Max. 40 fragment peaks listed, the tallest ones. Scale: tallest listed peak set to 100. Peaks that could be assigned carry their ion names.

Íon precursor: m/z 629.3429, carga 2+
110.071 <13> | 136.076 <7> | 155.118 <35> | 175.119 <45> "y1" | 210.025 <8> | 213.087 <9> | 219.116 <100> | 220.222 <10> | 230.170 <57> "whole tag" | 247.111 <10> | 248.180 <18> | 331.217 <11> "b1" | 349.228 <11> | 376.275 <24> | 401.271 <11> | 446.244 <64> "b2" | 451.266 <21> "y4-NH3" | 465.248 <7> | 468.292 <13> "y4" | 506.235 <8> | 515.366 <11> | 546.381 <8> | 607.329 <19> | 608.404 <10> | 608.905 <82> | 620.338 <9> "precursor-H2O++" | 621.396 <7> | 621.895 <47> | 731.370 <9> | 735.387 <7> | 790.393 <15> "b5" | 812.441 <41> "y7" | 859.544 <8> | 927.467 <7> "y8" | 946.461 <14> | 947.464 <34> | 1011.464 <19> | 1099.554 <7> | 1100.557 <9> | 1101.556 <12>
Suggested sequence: [TMT6plex]-TDGWTPPVR (firm)
Modified residues: a TMT 6/10/11-plex tag on the N-terminus
Theoretical neutral mass: 1256.6716 Da
Bond coverage: 4 of 8
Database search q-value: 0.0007
Protein: glutamate synthase (NADPH) (DQK91_01380, A0A6P1ZLD3)
Order taken from the database: G3-T5, P6-V8

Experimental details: Organism of origin: Oceanidesulfovibrio marinus. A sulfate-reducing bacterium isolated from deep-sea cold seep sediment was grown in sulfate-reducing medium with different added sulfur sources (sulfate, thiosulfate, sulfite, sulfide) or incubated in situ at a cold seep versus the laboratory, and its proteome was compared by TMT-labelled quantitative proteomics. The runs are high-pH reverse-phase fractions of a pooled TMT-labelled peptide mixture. The sample: run type: fraction series; strain: CS1; material: cells. The protease here was trypsin. These are HCD spectra acquired on Q Exactive Plus.